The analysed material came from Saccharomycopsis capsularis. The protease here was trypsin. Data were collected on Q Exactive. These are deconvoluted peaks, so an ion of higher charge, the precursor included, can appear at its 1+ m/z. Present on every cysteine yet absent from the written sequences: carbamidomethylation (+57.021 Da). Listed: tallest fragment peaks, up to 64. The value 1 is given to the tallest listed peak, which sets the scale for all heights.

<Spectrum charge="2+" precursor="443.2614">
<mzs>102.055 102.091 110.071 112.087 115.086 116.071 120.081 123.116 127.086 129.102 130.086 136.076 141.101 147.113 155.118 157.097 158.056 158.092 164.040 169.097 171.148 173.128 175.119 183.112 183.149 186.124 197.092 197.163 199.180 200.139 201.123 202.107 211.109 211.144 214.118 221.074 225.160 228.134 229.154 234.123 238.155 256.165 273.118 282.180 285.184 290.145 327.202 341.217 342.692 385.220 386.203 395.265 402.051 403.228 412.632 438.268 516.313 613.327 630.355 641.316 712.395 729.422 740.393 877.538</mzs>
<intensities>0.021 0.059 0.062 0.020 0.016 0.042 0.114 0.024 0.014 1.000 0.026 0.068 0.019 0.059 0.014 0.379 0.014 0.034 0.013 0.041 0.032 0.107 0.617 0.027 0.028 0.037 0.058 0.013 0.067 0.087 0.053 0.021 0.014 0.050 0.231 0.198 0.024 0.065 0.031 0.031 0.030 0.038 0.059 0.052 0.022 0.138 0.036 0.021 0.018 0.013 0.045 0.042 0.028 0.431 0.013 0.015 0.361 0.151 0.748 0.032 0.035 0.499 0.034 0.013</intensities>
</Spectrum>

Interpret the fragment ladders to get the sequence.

Precursor m/z 443.2614 at 2+ works out to 884.508 Da neutral mass.

In the y series, reading runs from the C-terminus and begins at water plus a proton (19.018):
y1 175.119: +156.101 = R
y2 290.145: +115.026 = D
y3 403.228: +113.083 = L/I
y4 516.313: +113.085 = L/I
y5 630.355: +114.042 = N
y6 729.422: +99.067 = V
The gap from the last y ion to the whole peptide (MH+) is 156.09, which corresponds to a mass that would fit R, or G + V

With a proton (1.007) as the starting point, the b ladder from the N-terminus reads:
b? 157.097: +156.090 = a mass that would fit R, or G + V
b? 256.165: +99.068 = V

What the steps support is [156.090 Da]VNLLDR; they leave the rest open. Leu and Ile weigh the same, so both are written L.

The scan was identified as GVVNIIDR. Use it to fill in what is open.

156.090: GV, 156.090 by calculation
Total: 884.508 Da calculated, 884.508 Da from the precursor.

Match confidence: 99%
Annotation:
112.087 → imm R-NH3
129.102 → a2+
157.097 → b2+
158.092 → y1-NH3+
175.119 → y1+
186.124 → VN-CO internal
200.139 → NI-CO internal
214.118 → VN internal
228.134 → NI internal
238.155 → b3-H2O+
256.165 → b3+
273.118 → y2-NH3+
290.145 → y2+
327.202 → VNI internal
341.217 → NII internal
385.220 → y3-H2O+
386.203 → y3-NH3+
403.228 → y3+
516.313 → y4+
613.327 → y5-NH3+
630.355 → y5+
712.395 → y6-NH3+
729.422 → y6+